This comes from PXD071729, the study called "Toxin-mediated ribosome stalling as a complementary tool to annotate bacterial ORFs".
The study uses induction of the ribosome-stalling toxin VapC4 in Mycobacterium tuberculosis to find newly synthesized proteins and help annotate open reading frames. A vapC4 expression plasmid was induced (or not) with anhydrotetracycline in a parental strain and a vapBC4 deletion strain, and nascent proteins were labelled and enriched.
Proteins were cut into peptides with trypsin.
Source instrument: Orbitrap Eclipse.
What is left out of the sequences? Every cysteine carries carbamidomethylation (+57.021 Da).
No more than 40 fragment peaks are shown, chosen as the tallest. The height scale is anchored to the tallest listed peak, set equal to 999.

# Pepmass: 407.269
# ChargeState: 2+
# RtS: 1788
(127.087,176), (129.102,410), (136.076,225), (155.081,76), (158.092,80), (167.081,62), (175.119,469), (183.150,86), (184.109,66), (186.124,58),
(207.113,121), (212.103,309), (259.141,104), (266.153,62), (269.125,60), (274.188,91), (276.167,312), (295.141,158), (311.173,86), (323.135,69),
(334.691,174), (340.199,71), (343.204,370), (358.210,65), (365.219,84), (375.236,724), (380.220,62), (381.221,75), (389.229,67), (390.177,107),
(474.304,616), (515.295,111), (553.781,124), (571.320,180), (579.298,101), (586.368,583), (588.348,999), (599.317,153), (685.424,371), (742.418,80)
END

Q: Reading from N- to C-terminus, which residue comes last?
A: Arginine, R.

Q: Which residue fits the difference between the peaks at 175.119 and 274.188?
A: The difference is 99.069, which corresponds to valine (V), residue mass 99.068.

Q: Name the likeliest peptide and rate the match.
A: KVGAAIVR
Match confidence: high
Not ruled out: KVAAIGVR (very low)

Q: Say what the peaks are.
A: y1-NH3 (158.092), y1 (175.119), y2 (274.188), y6 (586.368), y7 (685.424)
Probably co-isolated: AGPNVVTR/2 at m/z 407.23, with y2 (276.167), y3 (375.236), y4 (474.304), y5 (588.348), y7 (742.418)